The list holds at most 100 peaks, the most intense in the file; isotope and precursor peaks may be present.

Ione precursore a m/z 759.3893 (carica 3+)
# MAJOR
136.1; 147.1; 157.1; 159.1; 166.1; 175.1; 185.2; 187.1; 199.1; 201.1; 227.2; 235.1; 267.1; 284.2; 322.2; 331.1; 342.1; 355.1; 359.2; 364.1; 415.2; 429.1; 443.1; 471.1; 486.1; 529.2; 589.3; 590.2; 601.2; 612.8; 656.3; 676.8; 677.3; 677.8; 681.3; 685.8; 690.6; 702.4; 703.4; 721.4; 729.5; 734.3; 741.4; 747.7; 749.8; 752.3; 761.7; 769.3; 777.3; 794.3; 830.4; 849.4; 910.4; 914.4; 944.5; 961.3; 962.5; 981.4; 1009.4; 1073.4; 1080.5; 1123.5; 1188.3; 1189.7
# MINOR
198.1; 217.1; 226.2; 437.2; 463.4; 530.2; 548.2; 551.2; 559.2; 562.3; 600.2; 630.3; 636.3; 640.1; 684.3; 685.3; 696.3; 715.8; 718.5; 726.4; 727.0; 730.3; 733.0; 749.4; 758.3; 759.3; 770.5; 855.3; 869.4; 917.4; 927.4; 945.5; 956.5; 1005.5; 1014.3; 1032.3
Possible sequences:
* LIGAPPGYVGYDEGGQLTEAIR	confident, 99%
Theoretical neutral mass: 2275.1485 Da
Precursor mass error: -1.0 ppm
Matched intensity: 25%
Cleavages seen: 12 of 21
From protein: Chaperone protein ClpB (clpB, Q118T1)
Residues: 652-673
Order taken from the database: P5-Y8, V9-G10, Y11-D12, T18-E19, A20-I21
Peak labels: 136.1 imm. Y, 157.1 y1-H2O+, 175.1 y1+, 199.1 a2+, 227.2 b2+, 284.2 b3+, 359.2 y3+, 589.3 y5+, 590.2 y5+ isotope, 676.8 y12++, 684.3 y6-H2O+, 702.4 y6+, 703.4 y6+ isotope, 769.3 b8+, 830.4 y7+, 927.4 y9-NH3+, 944.5 y9+, 945.5 y9+ isotope, 961.3 y18++, 1073.4 y10+

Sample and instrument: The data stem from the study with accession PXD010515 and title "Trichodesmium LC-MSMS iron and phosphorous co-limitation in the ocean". The biological material was derived from Trichodesmium erythraeum IMS101. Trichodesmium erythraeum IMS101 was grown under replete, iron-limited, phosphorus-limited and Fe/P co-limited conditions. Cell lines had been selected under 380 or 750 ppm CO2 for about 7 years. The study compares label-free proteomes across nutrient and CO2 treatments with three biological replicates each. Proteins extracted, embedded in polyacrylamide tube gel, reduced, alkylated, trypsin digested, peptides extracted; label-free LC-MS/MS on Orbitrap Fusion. Conditions of this sample: strain: IMS101. enzyme=trypsin. The data come from Orbitrap Fusion. Fragment tolerance: 0.5 m/z.